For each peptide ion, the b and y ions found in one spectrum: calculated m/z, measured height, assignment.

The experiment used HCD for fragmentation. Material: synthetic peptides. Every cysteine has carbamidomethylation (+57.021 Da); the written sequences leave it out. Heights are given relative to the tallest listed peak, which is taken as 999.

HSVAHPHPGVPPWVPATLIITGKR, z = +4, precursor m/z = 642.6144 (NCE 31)
175.119 100 y1+
225.098 124 b2+
344.229 58 y6++
360.235 78 y3+
372.861 177 b11+++
383.691 69 b7++
395.204 43 b4+
451.295 80 y8++
460.728 45 b9++
461.283 133 y4+
467.239 110 b13+++
510.262 675 b10++
532.263 137 b5+
535.340 999 y10++
558.789 168 b11++
574.367 329 y5+
584.874 66 y11++
607.315 141 b12++
629.315 80 b6+
687.451 310 y6+
700.355 745 b13++
749.889 820 b14++
766.374 164 b7+
774.967 295 y14++
800.535 84 y7+
901.583 251 y8+
972.620 77 y9+
1019.517 283 b10+
1069.673 820 y10+

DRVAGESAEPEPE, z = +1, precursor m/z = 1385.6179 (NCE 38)
148.060 58 y1+
245.113 999 y2+
272.135 229 b2+
371.204 60 b3+
374.156 14 y3+
442.241 51 b4+
471.209 114 y4+
499.262 70 b5+
628.305 247 b6+
715.337 73 b7+
786.374 83 b8+
915.417 410 b9+
1012.469 24 b10+
1141.512 242 b11+
1238.565 22 b12+
1270.591 298 y12+

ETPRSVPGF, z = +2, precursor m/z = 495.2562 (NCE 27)
166.086 341 y1+
223.108 30 y2+
231.098 107 b2+
320.160 999 y3+
335.680 17 b6++
380.211 91 y7++
384.206 32 b7++
571.283 37 b5+
670.352 722 b6+
759.415 561 y7+
824.426 177 b8+

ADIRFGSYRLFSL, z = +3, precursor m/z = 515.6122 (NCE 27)
132.102 568 y1+
187.071 167 b2+
219.134 471 y2+
228.632 20 b4++
300.155 4 b3+
302.166 2 b5++
330.677 14 b6++
366.202 19 y3+
374.193 14 b7++
399.729 2 y6++
443.245 10 y7++
456.257 20 b4+
479.286 4 y4+
533.775 128 b9++
590.317 185 b10++
603.325 7 b5+
623.341 125 y10++
635.388 43 y5+
663.851 714 b11++
679.883 577 y11++
707.367 999 b12++
737.396 324 y12++
747.378 19 b7+
798.451 35 y6+
885.483 17 y7+
942.504 7 y8+
1089.573 6 y9+

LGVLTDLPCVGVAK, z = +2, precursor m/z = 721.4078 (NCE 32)
147.113 151 y1+
171.113 167 b2+
218.150 119 y2+
270.181 722 b3+
317.218 44 y3+
365.699 21 y7++
374.240 185 y4+
383.265 60 b4+
422.241 27 y8++
473.308 81 y5+
484.313 36 b5+
599.340 129 b6+
633.339 59 y6+
730.392 999 y7+
843.476 268 y8+
958.503 432 y9+
1059.550 618 y10+
1172.634 245 y11+

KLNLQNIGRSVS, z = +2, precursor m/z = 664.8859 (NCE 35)
106.050 55 y1+
205.118 27 y2+
242.186 257 b2+
356.229 165 b3+
441.264 29 b8++
448.251 77 y4+
469.313 106 b4+
505.273 551 y5+
519.314 133 b9++
562.830 180 b10++
597.372 69 b5+
612.365 184 b11++
618.357 267 y6+
711.415 46 b6+
732.400 720 y7+
860.458 736 y8+
881.520 22 b8+
973.543 449 y9+
1087.585 999 y10+
1200.670 461 y11+